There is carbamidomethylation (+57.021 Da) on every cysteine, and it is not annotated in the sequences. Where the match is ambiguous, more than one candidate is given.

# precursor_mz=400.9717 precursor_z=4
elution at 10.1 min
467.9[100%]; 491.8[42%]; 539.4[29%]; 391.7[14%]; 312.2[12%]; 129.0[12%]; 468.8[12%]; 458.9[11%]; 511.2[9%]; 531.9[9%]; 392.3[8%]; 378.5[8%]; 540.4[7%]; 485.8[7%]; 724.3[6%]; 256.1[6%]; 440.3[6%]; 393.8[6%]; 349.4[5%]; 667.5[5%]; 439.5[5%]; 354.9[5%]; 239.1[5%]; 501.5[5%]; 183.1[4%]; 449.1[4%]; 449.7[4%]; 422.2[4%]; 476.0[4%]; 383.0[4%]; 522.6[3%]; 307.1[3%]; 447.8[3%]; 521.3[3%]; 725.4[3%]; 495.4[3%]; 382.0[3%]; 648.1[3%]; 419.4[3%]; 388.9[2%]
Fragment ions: y2+ (307.1), y5+ (724.3), y6++ (419.4), y7++ (467.9), y7+++ (312.2), y8++ (531.9), b2+ (256.1), b4+ (440.3), b5+ (539.4), b6+ (667.5), b11++ (648.1), y7-H2O++ (458.9), b2-NH3+ (239.1), y1-H2O+ or b2++ (129.0), b5+ isotope (540.4), y5+ isotope (725.4)
Best match: VRPSVKPICEKCK 0.99
Modified residues: only the fixed ones; Precursor error: -0.8 ppm; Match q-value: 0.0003; Source protein: Large ribosomal subunit protein bL36 (rpmJ, P20278); Residues: 3-15; Neutral mass: 1599.858 Da; Order not fixed by the main ion series: V1-R2, P3-S4, C9-K11, C12-K13

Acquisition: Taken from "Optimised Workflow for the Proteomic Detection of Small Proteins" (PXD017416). The sample was taken from Bacillus subtilis subsp. subtilis str. 168. Sample details: strain: 168 trp+; material: cells (intracellular proteins); extract: Arg-C digest; method: LTQ Orbitrap Elite, CID. Dissociation method: CID. Expect fragment mass errors of up to 0.5 m/z.